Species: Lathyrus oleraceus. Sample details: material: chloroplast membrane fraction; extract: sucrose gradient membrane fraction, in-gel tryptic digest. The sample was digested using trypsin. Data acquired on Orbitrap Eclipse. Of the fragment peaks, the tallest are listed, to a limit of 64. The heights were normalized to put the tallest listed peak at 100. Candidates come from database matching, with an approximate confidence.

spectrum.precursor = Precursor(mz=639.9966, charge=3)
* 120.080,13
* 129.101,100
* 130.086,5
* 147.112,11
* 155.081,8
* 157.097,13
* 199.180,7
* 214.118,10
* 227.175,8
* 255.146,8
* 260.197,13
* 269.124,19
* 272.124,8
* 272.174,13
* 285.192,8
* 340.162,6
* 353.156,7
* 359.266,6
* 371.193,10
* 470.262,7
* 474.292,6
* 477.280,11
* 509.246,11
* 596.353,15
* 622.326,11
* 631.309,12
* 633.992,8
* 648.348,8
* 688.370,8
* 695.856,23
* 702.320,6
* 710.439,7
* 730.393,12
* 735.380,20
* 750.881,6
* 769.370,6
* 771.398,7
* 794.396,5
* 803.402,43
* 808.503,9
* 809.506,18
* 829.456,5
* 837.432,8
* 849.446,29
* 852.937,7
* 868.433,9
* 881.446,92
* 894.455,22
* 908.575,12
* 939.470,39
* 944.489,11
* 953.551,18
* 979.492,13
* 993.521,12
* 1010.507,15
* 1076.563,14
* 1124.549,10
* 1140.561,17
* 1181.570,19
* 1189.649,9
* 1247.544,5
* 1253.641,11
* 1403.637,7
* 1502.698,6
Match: GVGVSQHIM[Oxidation]VGSFEDVLK (99%)
Modified residues: oxidation on M9
Matched intensity: 54%
Cleavages seen: 13 of 17
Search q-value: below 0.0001
Neutral mass: 1916.968 Da
Explained peaks: 147.112 is y1; 260.197 is y2; 359.266 is y3; 474.292 is y4; 837.432 is y7; 894.455 is y8; 993.521 is y9; 1140.561 is y10; 1253.641 is y11; 695.856 is y12²⁺; 803.402 is y14²⁺; 852.937 is y15²⁺; 881.446 is y16²⁺; 157.097 is b2; 214.118 is b3; 130.086 is y1-NH3; 1076.563 is y10-CH4SO; 1189.649 is y11-CH4SO; 750.881 is y13-H2O²⁺; 771.398 is y14-CH4SO²⁺; 794.396 is y14-H2O²⁺; 849.446 is y16-CH4SO²⁺; 129.101 is a2; 633.992 is parent-H2O³⁺; 353.156 is internal-SQH; 120.080 is imm F